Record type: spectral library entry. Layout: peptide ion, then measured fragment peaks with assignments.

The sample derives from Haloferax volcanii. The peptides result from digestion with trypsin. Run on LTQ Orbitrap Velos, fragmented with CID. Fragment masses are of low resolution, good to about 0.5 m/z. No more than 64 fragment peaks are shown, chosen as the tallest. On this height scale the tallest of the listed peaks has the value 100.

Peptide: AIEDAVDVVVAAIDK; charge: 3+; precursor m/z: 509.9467
185.2	4	b2
297.0	6	?
307.1	6	?
308.4	8	?
309.1	6	?
315.0	32	?
322.2	8	?
323.2	6	?
336.2	6	?
337.2	5	?
351.2	5	?
358.3	9	?
363.2	5	?
365.1	7	?
375.3	9	y3
395.3	5	?
403.3	5	?
407.3	20	b8(2+)
409.3	7	?
410.4	5	?
421.2	19	?
422.2	6	?
435.2	5	?
446.3	23	y4
447.3	15	?
448.3	5	?
449.2	14	?
450.2	6	?
451.2	15	?
452.2	6	?
453.3	5	?
456.9	39	b9(2+)
463.2	9	?
464.2	7	?
465.2	16	y9(2+)
466.2	8	?
467.3	5	?
473.2	14	?
474.3	12	?
475.3	9	?
479.2	6	?
481.3	8	?
482.4	10	?
491.2	100	?
492.3	83	?
493.3	15	?
497.2	5	?
498.2	6	?
500.5	27	?
501.2	13	?
517.3	24	y5
541.9	22	b11(2+)
577.4	10	b12(2+)
599.3	6	?
616.4	61	y6
617.4	9	y6 iso1
633.7	7	?
672.4	29	y13(2+)
714.3	12	b7
715.4	25	y7
813.4	31	b8
814.4	6	?
912.5	22	b9
913.5	4	b9 iso1
Posterior probability: 0.99

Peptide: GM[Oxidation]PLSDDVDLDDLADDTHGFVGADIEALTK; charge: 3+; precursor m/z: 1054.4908
845.3	2	?
880.6	1	?
917.4	2	y9
937.0	2	y18(2+)
937.8	1	?
942.5	2	?
971.7	1	?
980.8	7	?
986.8	100	y28(3+)
987.6	2	?
994.4	1	?
995.2	2	?
1010.5	2	?
1014.5	1	?
1018.8	1	?
1019.7	1	?
1021.8	1	?
1022.7	1	?
1024.1	1	?
1025.5	1	?
1026.6	1	?
1027.9	2	?
1032.4	2	?
1033.3	4	?
1034.0	1	?
1035.8	1	?
1036.5	2	?
1037.3	2	?
1039.6	2	?
1085.2	1	?
1108.8	3	y21(2+)
1165.9	3	y22(2+)
1166.8	7	?
1215.9	5	y23(2+)
1216.6	1	?
1220.7	1	?
1264.2	1	?
1273.4	3	y24(2+)
1274.2	2	?
1321.4	1	?
1326.4	1	?
1330.9	10	y25(2+)
1331.7	2	?
1365.5	2	?
1374.4	17	y26(2+)
1375.1	7	?
1431.0	1	?
1466.1	2	?
1479.5	22	y28(2+)
1480.3	9	?
Posterior probability: 0.99

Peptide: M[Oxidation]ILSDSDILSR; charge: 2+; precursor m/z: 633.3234
197.1	3	?
233.1	23	a2
261.1	22	b2
262.1	8	?
292.2	3	?
310.2	7	?
374.2	37	b3
375.3	17	y3
461.2	7	b4
488.4	6	y4
503.3	3	?
512.3	3	?
532.6	3	?
558.5	4	?
569.6	3	?
571.4	4	?
572.4	3	?
576.3	7	b5
583.2	4	?
585.0	5	?
588.3	3	?
589.2	4	?
591.6	4	?
592.5	5	?
596.5	4	?
597.4	5	?
598.5	4	?
600.5	4	?
601.5	38	?
602.5	5	?
603.4	8	y5
604.3	4	y5 iso1
606.7	8	?
607.4	5	?
611.0	6	?
611.9	5	?
613.1	3	?
614.4	12	?
615.4	32	?
616.4	8	?
617.4	3	?
620.3	3	?
621.6	7	?
623.6	17	?
624.5	29	precursor-H2O(2+)
671.1	3	?
690.4	16	y6
691.4	4	y6 iso1
778.3	6	b7
805.5	24	y7
806.4	9	y7 iso1
833.4	4	?
834.4	3	?
873.3	3	b8-H2O
874.5	8	y8-H2O
891.3	6	?
892.5	100	y8
893.4	34	y8 iso1
987.5	5	?
988.5	4	?
1004.5	7	b9
1005.6	89	y9
1006.5	29	y9 iso1
1037.6	4	?
Posterior probability: 0.99

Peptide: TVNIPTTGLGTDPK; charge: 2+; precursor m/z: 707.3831
234.9	3	?
315.1	12	b3
333.2	2	?
383.2	2	?
396.1	3	?
400.2	9	a4
410.3	3	b4-H2O
428.2	18	b4
493.6	6	?
506.2	3	?
507.2	5	b5-H2O
517.2	3	y5
590.1	2	?
593.4	3	?
597.5	2	?
598.5	5	?
606.2	2	?
607.3	8	y12(2+)
641.6	3	?
642.5	2	?
643.5	3	?
647.2	3	?
648.3	4	?
649.5	5	?
652.6	2	?
662.5	8	?
663.3	8	?
674.6	2	?
676.7	6	?
680.4	3	?
684.6	5	?
685.5	9	?
687.5	3	?
689.0	21	?
690.0	16	?
692.4	3	?
694.7	6	?
695.5	4	?
697.6	10	?
698.5	13	precursor-H2O(2+)
743.3	4	?
768.5	3	?
806.8	3	?
819.7	3	?
889.5	3	y9
893.6	3	?
897.6	4	?
924.4	4	?
926.4	3	?
950.5	2	?
968.4	5	y10-H2O
969.5	2	?
977.2	5	?
978.2	4	?
986.5	100	y10
987.5	38	y10 iso1
1018.5	3	?
1099.7	3	y11
1144.5	4	?
1145.5	3	?
1162.4	4	?
1170.5	9	b12
1213.6	7	y12
1214.6	3	y12 iso1
Posterior probability: 0.99